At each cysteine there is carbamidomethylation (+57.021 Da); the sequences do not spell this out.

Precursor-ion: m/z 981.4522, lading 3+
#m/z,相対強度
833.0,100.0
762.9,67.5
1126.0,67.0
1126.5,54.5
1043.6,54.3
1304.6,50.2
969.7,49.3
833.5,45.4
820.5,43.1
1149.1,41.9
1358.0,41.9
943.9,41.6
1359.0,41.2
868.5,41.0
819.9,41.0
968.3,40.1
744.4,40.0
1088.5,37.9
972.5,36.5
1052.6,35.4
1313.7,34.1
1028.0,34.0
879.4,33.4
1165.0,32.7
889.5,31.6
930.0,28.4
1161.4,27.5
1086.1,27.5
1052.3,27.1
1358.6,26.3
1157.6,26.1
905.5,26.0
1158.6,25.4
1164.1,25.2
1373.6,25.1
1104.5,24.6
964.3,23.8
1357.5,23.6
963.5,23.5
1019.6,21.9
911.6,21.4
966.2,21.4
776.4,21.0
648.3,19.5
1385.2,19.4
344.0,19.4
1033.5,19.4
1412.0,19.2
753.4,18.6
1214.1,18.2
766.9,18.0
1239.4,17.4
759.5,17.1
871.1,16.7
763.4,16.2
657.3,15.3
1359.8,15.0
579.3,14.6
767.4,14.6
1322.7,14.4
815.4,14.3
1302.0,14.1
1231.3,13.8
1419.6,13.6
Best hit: [Carbamyl]-NVMEQVADNLFNPDPYYIQGGDMIR [fair, 80%]
Precursor neutral mass: 2941.335 Da
Assigned peaks:
648.3  y6+
744.4  b6+
759.5  y7-NH3+
762.9  y13++
776.4  y7+
815.4  b7+
819.9  y14++
889.5  y8+
1052.6  y9+
1157.6  b10+
1214.1  y21++
1304.6  b11+

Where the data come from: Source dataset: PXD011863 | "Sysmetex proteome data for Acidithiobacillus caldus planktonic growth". Source species: Acidithiobacillus caldus. The sample: material: planktonic cells. Digestion protease: trypsin. Measurements were performed with LTQ Orbitrap Elite as the instrument. The fragment scans are low resolution (about ±0.5 m/z).